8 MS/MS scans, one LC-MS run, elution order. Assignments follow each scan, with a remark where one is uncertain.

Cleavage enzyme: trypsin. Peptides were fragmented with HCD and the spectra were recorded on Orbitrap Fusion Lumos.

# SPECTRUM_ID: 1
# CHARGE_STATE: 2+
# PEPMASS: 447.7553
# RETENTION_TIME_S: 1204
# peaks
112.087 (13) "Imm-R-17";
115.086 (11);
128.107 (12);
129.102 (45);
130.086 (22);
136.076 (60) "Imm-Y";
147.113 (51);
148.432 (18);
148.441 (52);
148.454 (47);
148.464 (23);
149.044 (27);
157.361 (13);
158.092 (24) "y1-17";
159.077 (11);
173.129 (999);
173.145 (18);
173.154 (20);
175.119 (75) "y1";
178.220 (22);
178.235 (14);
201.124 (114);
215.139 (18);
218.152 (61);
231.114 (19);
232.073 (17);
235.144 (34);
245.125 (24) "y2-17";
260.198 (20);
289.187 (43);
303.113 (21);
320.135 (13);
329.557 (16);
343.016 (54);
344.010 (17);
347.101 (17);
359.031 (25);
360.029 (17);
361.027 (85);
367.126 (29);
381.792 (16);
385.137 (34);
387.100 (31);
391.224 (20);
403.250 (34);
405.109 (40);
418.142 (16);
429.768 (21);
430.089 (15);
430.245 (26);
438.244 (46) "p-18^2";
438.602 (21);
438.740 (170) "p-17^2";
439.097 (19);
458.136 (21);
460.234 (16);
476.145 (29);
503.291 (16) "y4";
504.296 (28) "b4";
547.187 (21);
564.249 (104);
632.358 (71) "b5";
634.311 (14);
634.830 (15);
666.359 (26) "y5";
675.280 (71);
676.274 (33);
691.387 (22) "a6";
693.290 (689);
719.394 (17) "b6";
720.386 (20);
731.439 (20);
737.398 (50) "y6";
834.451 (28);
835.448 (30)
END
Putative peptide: RAYLQSR as its M+1 isotope, 90%
Molecular formula: C38H64N14O11 | Monoisotopic mass: 892.4879 Da | Backbone bonds with an ion: 6 of 6 | Residues whose order the peaks leave open: none

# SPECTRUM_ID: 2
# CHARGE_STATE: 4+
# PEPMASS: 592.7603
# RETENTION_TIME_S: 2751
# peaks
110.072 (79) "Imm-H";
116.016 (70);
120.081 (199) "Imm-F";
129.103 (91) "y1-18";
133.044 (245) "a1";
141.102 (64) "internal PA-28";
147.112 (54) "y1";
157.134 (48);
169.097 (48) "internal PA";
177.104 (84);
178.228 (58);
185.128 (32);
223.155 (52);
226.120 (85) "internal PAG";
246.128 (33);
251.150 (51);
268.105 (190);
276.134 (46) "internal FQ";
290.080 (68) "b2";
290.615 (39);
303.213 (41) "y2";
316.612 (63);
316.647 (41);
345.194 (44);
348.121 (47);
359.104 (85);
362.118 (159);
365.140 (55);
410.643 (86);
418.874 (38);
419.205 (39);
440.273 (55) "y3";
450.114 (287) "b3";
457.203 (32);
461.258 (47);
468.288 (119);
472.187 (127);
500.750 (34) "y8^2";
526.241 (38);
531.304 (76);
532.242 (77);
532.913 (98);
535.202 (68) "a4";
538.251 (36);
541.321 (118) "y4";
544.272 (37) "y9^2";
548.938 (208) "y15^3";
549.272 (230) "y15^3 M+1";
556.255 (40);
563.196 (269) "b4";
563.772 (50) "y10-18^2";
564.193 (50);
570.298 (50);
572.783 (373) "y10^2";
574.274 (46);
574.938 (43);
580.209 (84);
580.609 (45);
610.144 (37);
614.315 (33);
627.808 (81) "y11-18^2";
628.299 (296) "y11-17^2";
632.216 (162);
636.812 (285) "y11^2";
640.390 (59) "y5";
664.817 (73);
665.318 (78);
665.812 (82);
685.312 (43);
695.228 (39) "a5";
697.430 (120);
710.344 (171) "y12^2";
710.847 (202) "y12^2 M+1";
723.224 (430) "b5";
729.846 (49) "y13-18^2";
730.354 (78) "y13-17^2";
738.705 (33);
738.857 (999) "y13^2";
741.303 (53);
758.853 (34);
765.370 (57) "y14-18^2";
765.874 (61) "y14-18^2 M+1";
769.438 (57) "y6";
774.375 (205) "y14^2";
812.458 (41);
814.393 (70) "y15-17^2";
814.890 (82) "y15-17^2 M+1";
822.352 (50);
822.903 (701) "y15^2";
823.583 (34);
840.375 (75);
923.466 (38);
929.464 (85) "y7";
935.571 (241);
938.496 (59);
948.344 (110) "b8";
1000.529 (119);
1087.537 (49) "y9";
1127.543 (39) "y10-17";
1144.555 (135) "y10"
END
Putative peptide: C[Carbamidomethyl]EC[Carbamidomethyl]IC[Carbamidomethyl]PAGFQGSAC[Carbamidomethyl]EVTHRK as its M+1 isotope, 99%
Molecular formula: C95H151N31O32S4 | Monoisotopic mass: 2366.0024 Da | Backbone bonds with an ion: 18 of 19 | Residues whose order the peaks leave open: C1-E2

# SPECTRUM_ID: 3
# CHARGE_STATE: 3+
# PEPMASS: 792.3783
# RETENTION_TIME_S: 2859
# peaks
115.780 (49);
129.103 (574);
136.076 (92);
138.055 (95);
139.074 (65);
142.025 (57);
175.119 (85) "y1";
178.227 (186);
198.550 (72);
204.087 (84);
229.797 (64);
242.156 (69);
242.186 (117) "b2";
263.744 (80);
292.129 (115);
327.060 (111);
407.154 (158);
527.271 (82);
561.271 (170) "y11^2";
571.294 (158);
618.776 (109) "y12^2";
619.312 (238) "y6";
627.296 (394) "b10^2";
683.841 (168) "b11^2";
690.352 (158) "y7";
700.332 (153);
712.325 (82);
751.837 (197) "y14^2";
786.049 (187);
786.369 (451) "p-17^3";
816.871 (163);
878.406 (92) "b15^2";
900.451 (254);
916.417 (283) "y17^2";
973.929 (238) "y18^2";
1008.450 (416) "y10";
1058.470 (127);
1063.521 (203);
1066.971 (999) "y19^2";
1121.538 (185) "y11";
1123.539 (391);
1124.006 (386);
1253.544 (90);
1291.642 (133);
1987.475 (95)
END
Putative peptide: KIWDTVEEHDIGC[Carbamidomethyl]TAGSGKDR as its M+1 isotope, 99%
Molecular formula: C99H156N30O36S | Monoisotopic mass: 2373.1019 Da | Backbone bonds with an ion: 10 of 20 | Residues whose order the peaks leave open: K1-I2, T5-E7, E8-H9, G12-T14, G16-D20

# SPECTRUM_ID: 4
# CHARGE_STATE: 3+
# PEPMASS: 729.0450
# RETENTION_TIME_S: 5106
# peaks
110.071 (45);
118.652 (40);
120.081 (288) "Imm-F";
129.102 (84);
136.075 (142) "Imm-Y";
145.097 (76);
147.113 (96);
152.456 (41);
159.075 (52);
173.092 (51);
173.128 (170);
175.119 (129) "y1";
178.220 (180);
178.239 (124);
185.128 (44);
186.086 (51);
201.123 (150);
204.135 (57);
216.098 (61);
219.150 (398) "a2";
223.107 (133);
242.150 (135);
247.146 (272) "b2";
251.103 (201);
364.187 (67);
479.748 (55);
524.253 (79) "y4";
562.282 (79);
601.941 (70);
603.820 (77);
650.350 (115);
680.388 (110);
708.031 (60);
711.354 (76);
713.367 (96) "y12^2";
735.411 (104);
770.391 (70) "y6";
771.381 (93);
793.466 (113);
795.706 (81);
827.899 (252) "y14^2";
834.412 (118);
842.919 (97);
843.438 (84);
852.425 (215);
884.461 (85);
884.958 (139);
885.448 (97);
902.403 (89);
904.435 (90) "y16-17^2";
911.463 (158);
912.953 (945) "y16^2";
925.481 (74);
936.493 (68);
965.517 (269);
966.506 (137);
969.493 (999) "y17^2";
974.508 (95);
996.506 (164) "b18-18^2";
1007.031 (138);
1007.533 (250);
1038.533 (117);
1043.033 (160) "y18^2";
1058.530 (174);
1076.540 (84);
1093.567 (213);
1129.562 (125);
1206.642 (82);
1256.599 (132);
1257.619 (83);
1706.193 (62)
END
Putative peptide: VFIGINDLEREGAFVYADR as its M+1 isotope, 90%
Molecular formula: C99H150N26O30 | Monoisotopic mass: 2183.1011 Da | Backbone bonds with an ion: 8 of 18 | Residues whose order the peaks leave open: G4-I5, N6-D7, L8-A13, F14-V15, Y16-D18

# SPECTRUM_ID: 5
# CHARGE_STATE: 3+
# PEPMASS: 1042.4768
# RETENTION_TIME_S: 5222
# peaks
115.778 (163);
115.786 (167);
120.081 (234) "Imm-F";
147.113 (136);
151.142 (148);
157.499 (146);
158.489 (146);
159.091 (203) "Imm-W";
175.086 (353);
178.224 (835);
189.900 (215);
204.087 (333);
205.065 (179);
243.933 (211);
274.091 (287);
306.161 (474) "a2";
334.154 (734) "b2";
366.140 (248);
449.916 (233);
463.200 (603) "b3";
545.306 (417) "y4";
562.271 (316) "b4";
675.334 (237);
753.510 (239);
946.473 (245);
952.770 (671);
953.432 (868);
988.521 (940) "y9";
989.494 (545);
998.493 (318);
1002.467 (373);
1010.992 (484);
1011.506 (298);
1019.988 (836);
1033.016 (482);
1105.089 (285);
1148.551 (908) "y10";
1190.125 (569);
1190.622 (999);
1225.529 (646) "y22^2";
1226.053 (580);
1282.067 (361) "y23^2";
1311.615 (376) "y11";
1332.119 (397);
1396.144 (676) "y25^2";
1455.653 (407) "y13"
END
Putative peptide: FWEVIGEEHGIDWAGSYC[Carbamidomethyl]GDSALQLER as its M+1 isotope, 90%
Molecular formula: C139H198N36O45S | Monoisotopic mass: 3123.4032 Da | Backbone bonds with an ion: 9 of 26 | Residues whose order the peaks leave open: F1-W2, G6-A14, G15-S16, G19-L23, Q24-R27

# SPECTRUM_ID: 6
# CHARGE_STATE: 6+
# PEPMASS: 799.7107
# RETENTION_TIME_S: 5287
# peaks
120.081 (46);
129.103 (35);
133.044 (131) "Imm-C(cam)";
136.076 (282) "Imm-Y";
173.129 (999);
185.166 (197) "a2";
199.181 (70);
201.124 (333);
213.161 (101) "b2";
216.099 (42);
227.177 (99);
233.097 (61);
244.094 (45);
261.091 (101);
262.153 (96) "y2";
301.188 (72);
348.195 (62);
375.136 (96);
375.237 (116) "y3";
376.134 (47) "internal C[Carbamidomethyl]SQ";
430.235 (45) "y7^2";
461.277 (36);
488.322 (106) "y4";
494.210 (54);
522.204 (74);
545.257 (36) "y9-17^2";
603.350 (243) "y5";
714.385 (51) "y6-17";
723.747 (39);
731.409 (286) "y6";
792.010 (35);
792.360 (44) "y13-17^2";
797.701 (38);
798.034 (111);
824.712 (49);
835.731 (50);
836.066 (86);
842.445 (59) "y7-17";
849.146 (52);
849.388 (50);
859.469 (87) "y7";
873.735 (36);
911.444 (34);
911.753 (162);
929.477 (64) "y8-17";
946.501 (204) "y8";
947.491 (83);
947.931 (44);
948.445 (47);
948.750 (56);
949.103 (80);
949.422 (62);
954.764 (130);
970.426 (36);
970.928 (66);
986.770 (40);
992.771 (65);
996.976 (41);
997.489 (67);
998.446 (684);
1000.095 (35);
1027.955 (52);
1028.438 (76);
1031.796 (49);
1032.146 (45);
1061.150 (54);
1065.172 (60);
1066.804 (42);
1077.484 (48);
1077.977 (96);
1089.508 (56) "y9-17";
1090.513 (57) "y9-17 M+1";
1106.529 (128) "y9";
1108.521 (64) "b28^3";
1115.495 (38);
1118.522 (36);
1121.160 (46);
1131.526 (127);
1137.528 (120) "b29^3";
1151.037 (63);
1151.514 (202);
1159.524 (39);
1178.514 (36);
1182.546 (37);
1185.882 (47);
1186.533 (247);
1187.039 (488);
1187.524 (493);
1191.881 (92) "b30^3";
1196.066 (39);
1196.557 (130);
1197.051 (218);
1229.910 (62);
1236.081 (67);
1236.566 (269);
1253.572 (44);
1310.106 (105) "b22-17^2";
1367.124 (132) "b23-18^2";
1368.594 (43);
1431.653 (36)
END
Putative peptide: LVMDVAHIHEEC[Carbamidomethyl]C[Carbamidomethyl]KGNVLEC[Carbamidomethyl]LQDGERVMSYIC[Carbamidomethyl]SQQDILSR as its M+1 isotope, 80%; else LVMDVAHIHEEC[Carbamidomethyl]C[Carbamidomethyl]KGN[Deamidated]VLEC[Carbamidomethyl]LQDGERVMSYIC[Carbamidomethyl]SQQDILSR, 10%

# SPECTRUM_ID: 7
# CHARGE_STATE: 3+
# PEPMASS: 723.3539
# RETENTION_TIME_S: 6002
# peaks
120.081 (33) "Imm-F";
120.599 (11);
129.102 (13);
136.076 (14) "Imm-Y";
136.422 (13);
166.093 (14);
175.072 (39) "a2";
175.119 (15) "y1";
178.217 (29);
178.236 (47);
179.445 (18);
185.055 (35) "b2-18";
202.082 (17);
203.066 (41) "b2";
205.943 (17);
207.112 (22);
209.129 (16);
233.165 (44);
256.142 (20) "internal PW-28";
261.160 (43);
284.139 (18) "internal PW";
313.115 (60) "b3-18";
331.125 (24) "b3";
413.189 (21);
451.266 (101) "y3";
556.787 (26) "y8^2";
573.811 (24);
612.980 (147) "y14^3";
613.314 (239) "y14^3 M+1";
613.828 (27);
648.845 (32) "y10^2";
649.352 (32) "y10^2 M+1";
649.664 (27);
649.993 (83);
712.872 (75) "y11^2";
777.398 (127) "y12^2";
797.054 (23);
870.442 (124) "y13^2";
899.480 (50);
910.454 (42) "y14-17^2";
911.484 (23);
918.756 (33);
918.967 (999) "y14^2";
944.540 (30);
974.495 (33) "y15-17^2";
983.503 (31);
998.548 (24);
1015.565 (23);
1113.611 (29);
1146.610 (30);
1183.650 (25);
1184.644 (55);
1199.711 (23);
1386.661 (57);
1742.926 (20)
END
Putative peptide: DSQPWEQALGRFWDYLR as its M+1 isotope, 99%
Molecular formula: C100H139N27O28 | Monoisotopic mass: 2166.0283 Da | Backbone bonds with an ion: 9 of 16 | Residues whose order the peaks leave open: D1-S2, A8-L9, G10-D14, Y15-L16

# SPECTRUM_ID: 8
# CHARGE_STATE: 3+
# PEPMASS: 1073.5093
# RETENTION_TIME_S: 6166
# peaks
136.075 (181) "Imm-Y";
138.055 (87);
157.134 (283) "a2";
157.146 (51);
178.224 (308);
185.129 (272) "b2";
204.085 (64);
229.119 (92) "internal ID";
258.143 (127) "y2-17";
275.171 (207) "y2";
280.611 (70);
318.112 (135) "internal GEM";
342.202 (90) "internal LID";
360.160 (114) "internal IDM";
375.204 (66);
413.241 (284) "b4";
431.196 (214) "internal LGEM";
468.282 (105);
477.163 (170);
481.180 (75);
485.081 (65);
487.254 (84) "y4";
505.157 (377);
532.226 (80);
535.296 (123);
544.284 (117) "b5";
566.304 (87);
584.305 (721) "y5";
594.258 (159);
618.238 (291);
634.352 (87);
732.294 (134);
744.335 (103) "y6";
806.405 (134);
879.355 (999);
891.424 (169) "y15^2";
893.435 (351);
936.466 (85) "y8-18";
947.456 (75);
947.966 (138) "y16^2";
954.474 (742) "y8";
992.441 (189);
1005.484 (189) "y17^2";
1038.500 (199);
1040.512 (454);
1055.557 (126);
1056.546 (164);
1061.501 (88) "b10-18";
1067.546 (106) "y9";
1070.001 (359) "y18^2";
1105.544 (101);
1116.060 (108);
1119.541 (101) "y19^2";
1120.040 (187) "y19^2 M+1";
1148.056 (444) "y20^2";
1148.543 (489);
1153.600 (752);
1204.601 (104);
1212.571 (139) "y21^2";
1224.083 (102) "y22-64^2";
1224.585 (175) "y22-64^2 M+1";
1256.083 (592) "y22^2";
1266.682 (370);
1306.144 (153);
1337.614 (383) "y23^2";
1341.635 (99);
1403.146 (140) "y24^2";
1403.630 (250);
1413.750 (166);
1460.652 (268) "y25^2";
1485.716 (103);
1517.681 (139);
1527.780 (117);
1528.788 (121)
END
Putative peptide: ALIDMYSEGVEDLGEMIM[Oxidation]HLPLC[Carbamidomethyl]PPDQK as its M+1 isotope, 55%; else ALIDMYSEGVEDLGEM[Oxidation]IMHLPLC[Carbamidomethyl]PPDQK as its M+1 isotope, 45%